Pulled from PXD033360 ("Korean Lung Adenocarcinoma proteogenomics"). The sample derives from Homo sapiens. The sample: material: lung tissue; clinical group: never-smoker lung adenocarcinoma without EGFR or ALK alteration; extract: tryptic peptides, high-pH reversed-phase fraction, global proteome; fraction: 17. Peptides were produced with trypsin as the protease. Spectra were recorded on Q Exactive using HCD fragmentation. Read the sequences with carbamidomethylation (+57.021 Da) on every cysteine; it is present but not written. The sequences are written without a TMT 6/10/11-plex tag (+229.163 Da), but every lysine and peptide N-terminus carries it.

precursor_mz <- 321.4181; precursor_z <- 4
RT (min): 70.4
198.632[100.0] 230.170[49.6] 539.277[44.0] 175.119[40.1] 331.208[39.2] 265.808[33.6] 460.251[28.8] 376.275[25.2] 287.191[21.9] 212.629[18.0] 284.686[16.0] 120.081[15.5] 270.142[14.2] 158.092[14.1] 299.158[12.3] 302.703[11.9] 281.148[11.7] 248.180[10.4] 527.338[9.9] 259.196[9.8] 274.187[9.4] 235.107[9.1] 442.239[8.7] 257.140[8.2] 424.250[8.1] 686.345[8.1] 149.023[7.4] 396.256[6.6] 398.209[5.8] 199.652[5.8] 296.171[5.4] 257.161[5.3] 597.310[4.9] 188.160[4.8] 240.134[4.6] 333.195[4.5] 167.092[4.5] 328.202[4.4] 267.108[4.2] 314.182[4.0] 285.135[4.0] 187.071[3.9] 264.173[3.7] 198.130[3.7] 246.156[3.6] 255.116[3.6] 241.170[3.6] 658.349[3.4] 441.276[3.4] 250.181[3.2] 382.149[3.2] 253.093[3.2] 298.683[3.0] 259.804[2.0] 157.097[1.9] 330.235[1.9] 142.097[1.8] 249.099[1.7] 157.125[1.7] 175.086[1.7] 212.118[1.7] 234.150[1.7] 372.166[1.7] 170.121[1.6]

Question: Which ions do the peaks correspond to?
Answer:
  120.081 immonium F
  157.097 int(GV)
  158.092 y1-NH3
  175.119 y1
  187.071 int(EG)
  212.629 b2^2+
  230.170 cleaved tag
  249.099 int(HE-H2O)
  253.093 int(HD)
  257.140 int(FH-CO)
  257.161 y2-NH3
  259.196 a1
  267.108 int(HE)
  270.142 b3^2+
  274.187 y2
  285.135 int(FH)
  287.191 b1
  299.158 y5^2+
  314.182 y3-NH3
  331.208 y3
  396.256 a2
  424.250 b2
  442.239 y4-H2O
  460.251 y4
  539.277 b3
  597.310 y5
  658.349 a4
  686.345 b4

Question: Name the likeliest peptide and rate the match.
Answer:
1. GHDFHEGVR	very high

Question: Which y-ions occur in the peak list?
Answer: y1, y2, y3, y4 and y5.